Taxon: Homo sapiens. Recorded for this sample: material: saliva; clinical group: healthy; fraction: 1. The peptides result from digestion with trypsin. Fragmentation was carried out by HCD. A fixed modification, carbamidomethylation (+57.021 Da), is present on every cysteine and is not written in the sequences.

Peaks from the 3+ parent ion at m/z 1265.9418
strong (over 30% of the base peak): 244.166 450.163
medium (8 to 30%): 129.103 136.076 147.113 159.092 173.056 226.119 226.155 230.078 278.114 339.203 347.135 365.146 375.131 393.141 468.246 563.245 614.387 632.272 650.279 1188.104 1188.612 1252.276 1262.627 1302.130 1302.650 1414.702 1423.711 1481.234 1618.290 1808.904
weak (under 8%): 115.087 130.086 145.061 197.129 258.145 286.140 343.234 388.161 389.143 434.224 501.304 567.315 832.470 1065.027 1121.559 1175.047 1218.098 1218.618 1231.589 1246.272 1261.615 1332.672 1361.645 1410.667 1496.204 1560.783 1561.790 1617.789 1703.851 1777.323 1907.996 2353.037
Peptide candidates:
  (+43.01)-EGYGLSWNPNLSGHLLSASDDHTICLWDISAVPK (confidence 90%)
Chemical formula: C168H251N45O54S
Monoisotopic mass: 3794.7999 Da
Precursor error: +1.0 ppm
Backbone bonds with an ion: 15 of 33
Source protein: Histone-binding protein RBBP4 (RBBP4, Q09028)
Position in protein: 179-212
Species: Homo sapiens
Labelled peaks: 147.11 = y1 +K | 244.17 = y2 +P | 343.23 = y3 +V | 501.30 = y5 +SA | 614.39 = y6 +I | 1188.61 = y10 | 1218.10 = y22++ | 1261.62 = y23++ +S | 1423.71 = y26++ +PNL | 173.06 = b1 +(+43.01)-E | 230.08 = b2 +G | 393.14 = b3 +Y | 450.16 = b4 +G | 563.25 = b5 +L | 650.28 = b6 +S | 129.10 = y1-H2O | 130.09 = y1-NH3 | 226.16 = y2-H2O | 1414.70 = y26-H2O++ | 375.13 = b3-H2O | 632.27 = b6-H2O | 145.06 = a1 | 365.15 = a3 | 197.13 = internal VP | 258.15 = internal GLS | 278.11 = internal GYG | 388.16 = internal SWN | 136.08 = immonium Y | 159.09 = immonium W